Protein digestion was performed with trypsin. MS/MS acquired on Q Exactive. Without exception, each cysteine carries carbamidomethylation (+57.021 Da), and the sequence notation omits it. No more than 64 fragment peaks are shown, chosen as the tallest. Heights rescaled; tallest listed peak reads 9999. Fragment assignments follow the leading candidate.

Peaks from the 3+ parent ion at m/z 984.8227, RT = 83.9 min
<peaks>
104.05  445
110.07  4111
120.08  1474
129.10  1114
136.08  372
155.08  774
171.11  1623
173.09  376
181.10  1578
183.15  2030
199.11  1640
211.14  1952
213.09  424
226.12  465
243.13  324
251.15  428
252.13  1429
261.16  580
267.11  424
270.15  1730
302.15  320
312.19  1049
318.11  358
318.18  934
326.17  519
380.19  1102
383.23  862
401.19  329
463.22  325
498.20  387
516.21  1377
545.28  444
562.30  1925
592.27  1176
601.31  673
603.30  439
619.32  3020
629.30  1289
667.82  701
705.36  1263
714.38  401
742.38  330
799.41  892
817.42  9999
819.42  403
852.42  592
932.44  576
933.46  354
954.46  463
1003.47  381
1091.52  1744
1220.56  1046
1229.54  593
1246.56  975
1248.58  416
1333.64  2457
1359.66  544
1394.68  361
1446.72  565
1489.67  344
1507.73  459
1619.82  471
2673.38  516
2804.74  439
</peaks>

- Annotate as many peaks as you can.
  104.05: immonium M, 110.07: immonium H, 120.08: immonium F, 129.10: y1-18, 155.08: GP internal, 171.11: PT-28 internal, 173.09: TA internal, 181.10: PT-18 internal, 183.15: a2, 199.11: PT internal, 211.14: b2, 213.09: PD internal, 243.13: EL internal, 251.15: LH internal, 252.13: PTA-18 internal, 261.16: y2, 267.11: HE internal, 270.15: PTA internal, 302.15: GPF internal, 312.19: b3, 318.11: AMD internal, 318.18: y3, 326.17: DLP internal, 380.19: LHE internal, 383.23: b4, 516.21: PTAMD internal, 545.28: y5-17, 562.30: y5, 592.27: PDLHE internal, 619.32: y6, 629.30: b6, 705.36: PDLHEL internal, 714.38: a7, 742.38: b7, 799.41: y8-18, 817.42: y8, 932.44: y9, 954.46: b9, 1003.47: y10, 1229.54: y12-17, 1246.56: y12, 1333.64: b12, 1359.66: y13, 1394.68: b26-18^2+, 1446.72: b13, 1489.67: y14-17, 1619.82: y15

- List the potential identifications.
  1. LPTAMDLPDLHELFIENADPTGPFGNK - near certain

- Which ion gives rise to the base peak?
  Assignment for m/z 817.42: y8, i.e. the last 8 residues (PTGPFGNK), charge 1+.